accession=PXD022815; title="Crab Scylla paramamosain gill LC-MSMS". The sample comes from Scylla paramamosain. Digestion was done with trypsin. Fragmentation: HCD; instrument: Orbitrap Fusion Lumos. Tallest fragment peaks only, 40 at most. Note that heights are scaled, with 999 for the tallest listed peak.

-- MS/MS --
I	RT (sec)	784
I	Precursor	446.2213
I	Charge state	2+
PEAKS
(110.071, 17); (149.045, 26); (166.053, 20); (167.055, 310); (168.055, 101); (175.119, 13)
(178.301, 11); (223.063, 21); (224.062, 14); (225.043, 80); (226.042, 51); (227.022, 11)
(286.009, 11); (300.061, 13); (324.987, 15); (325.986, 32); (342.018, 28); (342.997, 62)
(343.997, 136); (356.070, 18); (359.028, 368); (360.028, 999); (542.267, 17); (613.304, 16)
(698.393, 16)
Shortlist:
#1 QRQEALM(ox) [weak]
Neutral mass: 890.428 Da
Ion assignments:
166.053,y1
542.267,b4
613.304,b5